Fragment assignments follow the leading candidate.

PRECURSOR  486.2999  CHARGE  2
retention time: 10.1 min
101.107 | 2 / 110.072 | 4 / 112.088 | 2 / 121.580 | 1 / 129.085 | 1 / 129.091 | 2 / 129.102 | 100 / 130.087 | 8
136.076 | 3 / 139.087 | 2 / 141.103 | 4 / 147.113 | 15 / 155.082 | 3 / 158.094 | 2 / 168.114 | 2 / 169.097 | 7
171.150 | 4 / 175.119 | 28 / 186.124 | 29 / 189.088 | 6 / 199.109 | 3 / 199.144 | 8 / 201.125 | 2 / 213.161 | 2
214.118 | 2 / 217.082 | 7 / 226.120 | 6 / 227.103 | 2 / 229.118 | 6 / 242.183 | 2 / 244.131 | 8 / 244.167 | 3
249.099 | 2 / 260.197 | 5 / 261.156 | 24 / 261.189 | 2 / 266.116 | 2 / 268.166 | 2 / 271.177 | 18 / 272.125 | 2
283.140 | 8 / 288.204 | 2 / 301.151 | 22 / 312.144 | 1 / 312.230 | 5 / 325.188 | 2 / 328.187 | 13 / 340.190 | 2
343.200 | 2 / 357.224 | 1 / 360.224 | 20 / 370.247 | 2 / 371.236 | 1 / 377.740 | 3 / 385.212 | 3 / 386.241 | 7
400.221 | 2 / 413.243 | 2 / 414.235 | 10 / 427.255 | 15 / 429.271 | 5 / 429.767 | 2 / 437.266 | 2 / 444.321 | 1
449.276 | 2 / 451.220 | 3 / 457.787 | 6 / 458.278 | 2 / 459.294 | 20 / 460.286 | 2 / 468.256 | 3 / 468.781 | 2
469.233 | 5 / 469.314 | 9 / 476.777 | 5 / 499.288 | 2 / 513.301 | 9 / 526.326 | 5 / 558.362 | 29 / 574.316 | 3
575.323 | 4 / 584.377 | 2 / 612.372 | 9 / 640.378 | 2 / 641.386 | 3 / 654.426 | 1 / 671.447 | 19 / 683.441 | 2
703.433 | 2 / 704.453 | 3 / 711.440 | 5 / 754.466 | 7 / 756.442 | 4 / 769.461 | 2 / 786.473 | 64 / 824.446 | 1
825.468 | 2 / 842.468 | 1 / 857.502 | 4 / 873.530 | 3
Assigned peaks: 101.11 (K immonium); 129.10 (y1-H2O); 130.09 (y1-NH3); 147.11 (y1); 168.11 (b2-H2O); 169.10 (b2-NH3); 171.15 (internal-VV-CO); 186.12 (b2); 199.11 (b4-NH3++); 199.14 (internal-VV); 201.13 (internal-DI-CO); 213.16 (internal-IV); 214.12 (internal-VN); 229.12 (internal-DI); 244.13 (y2-NH3); 261.16 (y2); 283.14 (b3-H2O); 301.15 (b3); 312.23 (internal-IVV); 328.19 (internal-DIV); 343.20 (y3-NH3); 360.22 (y3); 386.24 (a4); 413.24 (b8++); 414.24 (b4); 427.26 (internal-DIVV); 449.28 (y8-NH3++); 457.79 (y8++); 459.29 (y4); 513.30 (b5); 558.36 (y5); 584.38 (a6); 612.37 (b6); 671.45 (y6); 683.44 (a7); 711.44 (b7); 786.47 (y7)
Possible sequences: {"GKDIVVVNK": 0.99}
Modified residues: none; Elemental formula: C43H78N12O13; Share of listed intensity explained: 69%; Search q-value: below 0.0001; Neutral mass: 970.585 Da; Order taken from the database: none

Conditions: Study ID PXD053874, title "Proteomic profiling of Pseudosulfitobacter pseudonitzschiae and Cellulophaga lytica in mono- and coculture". Organisms in this study: Cellulophaga lytica and Pseudosulfitobacter pseudonitzschiae. Sample conditions: material: cells from agar colonies; medium: RMAR agar (1.2% agar). Cleaved with trypsin. Fragmentation: HCD; instrument: Orbitrap Exploris 480.